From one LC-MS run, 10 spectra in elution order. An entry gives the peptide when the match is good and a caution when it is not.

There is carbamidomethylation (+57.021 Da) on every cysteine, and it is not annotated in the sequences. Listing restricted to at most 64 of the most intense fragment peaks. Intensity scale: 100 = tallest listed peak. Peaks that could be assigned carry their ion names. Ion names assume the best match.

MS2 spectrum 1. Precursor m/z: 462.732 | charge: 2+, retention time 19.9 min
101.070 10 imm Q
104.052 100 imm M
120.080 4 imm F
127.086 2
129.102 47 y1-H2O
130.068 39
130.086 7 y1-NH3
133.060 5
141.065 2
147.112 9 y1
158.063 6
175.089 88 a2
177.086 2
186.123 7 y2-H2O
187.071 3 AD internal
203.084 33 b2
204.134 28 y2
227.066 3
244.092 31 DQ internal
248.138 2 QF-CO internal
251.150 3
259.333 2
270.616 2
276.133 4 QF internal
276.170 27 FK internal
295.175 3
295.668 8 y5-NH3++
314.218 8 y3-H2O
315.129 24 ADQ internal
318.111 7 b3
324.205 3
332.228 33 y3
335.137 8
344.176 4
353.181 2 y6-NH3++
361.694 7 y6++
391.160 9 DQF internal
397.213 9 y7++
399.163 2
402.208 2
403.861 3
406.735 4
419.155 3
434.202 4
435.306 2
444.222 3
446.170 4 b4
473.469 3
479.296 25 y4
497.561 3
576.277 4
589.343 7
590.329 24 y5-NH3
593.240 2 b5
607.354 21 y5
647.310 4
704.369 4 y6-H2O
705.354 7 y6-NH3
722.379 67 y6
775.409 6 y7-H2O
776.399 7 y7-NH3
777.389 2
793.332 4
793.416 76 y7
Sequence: MADQFKGK
How sure: very high, 99%
Source protein: Cytochrome c assembly protein (Fjoh_2951, A5FFP0); Residues whose order the peaks leave open: none

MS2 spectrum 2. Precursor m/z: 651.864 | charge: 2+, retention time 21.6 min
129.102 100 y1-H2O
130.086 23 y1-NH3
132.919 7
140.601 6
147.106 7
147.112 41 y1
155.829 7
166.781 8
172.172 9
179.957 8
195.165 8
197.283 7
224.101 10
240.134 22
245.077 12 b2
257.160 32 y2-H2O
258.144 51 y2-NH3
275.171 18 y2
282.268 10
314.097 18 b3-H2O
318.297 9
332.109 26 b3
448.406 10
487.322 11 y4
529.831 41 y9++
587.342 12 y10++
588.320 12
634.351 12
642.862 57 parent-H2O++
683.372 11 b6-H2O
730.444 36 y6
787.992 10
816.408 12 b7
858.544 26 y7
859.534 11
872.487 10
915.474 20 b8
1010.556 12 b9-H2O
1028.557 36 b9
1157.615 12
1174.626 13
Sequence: EDSLKKDVIQK
How sure: very high, 99%
Source protein: AAA ATPase (Fjoh_4877, A5FA88); Residues whose order the peaks leave open: K6-D7

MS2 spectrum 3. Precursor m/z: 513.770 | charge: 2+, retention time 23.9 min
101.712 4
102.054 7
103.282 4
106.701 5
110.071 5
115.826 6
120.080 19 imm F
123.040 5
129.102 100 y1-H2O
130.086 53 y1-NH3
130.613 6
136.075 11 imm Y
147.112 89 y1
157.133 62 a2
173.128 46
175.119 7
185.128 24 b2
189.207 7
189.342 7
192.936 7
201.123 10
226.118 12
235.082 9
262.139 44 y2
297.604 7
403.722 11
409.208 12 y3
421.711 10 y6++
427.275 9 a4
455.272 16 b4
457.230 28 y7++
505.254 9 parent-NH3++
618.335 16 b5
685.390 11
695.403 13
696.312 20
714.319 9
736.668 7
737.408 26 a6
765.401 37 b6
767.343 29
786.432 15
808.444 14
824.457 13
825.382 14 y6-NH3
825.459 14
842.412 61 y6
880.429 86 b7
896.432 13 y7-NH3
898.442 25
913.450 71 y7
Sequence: LANRYFDK
How sure: very high, 99%
Source protein: Lipid A biosynthesis acyltransferase (Fjoh_4503, A5FBC6); Residues whose order the peaks leave open: N3-R4

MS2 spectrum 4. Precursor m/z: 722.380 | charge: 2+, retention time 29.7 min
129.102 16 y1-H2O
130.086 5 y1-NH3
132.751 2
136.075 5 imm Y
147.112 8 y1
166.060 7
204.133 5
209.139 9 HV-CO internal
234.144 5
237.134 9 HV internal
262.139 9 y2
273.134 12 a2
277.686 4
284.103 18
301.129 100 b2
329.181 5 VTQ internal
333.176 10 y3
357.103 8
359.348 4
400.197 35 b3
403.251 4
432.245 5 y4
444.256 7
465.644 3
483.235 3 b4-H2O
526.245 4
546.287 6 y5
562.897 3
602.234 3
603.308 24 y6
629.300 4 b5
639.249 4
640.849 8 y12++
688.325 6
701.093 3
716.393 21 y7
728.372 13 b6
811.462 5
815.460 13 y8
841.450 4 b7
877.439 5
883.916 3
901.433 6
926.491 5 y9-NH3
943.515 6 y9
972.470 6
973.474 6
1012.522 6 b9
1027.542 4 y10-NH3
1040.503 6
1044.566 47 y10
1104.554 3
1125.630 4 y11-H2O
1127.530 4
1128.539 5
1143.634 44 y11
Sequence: YHVTQVIGNVADK
How sure: very high, 99%
Source protein: histidine kinase (Fjoh_3461, A5FE88); Residues whose order the peaks leave open: none

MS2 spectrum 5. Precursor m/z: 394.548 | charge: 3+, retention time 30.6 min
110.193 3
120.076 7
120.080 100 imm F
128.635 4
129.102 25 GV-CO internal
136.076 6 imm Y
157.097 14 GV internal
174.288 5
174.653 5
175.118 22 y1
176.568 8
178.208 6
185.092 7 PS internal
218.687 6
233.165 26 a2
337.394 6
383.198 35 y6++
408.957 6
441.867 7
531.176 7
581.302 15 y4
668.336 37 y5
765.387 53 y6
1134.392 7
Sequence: FLGVPSYKDR
How sure: high, 90%
Source protein: Hypothetical lipoprotein (Fjoh_1638, A5FJF5); Residues whose order the peaks leave open: F1-V4, Y7-D9

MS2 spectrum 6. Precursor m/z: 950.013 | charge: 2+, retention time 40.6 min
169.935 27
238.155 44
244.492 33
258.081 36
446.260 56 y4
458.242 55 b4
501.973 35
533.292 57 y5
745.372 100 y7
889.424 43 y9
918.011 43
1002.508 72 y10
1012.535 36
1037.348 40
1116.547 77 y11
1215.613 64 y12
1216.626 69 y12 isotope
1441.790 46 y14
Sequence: [Acetyl]-MKGVLLVNLGSPDSPTTK
How sure: moderate, 65%
Also possible: MK[Acetyl]GVLLVNLGSPDSPTTK [very low, 25%]
These differ only in where the modification sits.
Source protein: Ferrochelatase (hemH, A5FLE0)

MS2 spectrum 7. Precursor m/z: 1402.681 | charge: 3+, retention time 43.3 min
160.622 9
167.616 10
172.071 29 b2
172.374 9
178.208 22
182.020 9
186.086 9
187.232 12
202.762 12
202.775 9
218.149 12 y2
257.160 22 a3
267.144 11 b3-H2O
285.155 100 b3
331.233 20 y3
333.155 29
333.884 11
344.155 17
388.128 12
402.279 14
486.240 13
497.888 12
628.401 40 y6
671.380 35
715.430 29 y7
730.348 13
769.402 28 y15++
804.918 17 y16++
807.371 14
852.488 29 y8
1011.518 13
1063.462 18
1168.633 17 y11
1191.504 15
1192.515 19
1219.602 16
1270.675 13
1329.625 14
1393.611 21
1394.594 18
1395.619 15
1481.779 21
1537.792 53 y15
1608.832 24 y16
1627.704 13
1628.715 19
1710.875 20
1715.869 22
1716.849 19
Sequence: NGLVSM[Oxidation]LGVTNGNLNQSNEEVFYTAGPNTNTTHSPSILAK
How sure: high, 90%
Source protein: Porin (Fjoh_1779, A5FJ03); Residues whose order the peaks leave open: N1-G2, V4-T24, G26-T29, N30-T32, P35-I37, A39-K40

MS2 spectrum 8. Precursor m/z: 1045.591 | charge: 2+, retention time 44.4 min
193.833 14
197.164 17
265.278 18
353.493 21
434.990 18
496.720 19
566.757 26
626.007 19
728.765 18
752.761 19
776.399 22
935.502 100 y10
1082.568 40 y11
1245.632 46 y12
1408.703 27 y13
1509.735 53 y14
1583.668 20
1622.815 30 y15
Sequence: KLLIITYYFPPAGGPGVQR
How sure: high, 90%
Source protein: Alpha-glycosyltransferase-like protein Glycosyltransferase family 4 (Fjoh_2425, A5FH65); Residues whose order the peaks leave open: K1-I4, P10-R19

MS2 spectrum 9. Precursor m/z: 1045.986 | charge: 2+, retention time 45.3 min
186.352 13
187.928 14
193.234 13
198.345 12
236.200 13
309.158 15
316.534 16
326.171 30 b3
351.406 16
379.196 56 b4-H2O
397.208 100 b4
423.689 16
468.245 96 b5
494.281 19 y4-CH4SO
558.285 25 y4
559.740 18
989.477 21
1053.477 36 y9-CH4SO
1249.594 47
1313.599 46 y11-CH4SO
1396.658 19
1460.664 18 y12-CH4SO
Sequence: [Gln->pyro-Glu]-QLTAAVFPYPEM[Oxidation]ADHM[Oxidation]VR
How sure: low, 60%
Also possible: another sequence or form [low, 40%]

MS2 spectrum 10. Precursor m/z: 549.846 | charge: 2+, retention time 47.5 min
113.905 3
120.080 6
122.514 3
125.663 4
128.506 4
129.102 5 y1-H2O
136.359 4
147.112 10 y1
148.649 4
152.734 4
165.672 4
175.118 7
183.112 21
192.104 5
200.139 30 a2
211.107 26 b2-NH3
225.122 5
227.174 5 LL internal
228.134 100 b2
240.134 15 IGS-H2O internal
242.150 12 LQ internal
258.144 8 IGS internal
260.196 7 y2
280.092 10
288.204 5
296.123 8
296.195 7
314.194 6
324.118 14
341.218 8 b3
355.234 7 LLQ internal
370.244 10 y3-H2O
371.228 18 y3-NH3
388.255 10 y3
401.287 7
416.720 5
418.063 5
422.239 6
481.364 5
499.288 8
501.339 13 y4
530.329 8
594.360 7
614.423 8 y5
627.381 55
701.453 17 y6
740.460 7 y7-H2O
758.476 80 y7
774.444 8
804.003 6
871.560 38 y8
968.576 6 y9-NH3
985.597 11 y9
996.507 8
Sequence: LNIGSLLQLK
How sure: very high, 99%
Source protein: Prokaryotic RING finger family 4 (Fjoh_4747, A5FAM6); Residues whose order the peaks leave open: none

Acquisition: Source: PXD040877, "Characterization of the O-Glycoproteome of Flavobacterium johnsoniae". The sample was obtained from Flavobacterium johnsoniae UW101. Sample details: strain: UW101; extract: SDS-PAGE gel bands, trypsin digest. Peptides were generated by digestion with trypsin. Instrument = Orbitrap Fusion Lumos.